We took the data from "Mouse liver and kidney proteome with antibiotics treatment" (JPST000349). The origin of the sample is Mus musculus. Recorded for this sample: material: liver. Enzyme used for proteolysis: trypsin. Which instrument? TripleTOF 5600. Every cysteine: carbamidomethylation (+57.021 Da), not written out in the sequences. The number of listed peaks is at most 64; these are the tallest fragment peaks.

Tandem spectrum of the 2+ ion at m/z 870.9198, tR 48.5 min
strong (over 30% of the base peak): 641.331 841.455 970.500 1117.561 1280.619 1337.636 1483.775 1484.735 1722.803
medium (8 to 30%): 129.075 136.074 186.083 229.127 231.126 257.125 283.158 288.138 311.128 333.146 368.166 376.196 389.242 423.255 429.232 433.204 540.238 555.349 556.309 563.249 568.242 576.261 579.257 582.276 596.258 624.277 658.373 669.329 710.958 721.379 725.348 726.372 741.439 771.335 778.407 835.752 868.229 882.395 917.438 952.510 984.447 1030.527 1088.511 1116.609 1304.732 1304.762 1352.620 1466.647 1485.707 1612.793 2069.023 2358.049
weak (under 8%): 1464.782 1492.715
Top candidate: GAGAFGYFEVTHDITR
Reliability: 0.99
Mods: none
Formula: C79H113N21O24
Calculated monoisotopic mass: 1739.8267 Da
Mass error: -1.0 ppm
Bonds covered: 8 of 15
Order taken from the database: G1-A2, G3-A4, V10-T11, H12-R16
Fragment annotation:
imm(Y) 136.074
b4 257.125
b7 624.277
y5 641.331
y11²⁺ 669.329
y6-NH3 725.348
b8 771.335
y7 841.455
b9-H2O 882.395
y8 970.500
y9 1117.561
y10 1280.619
y11 1337.636
y12 1484.735
y14 1612.793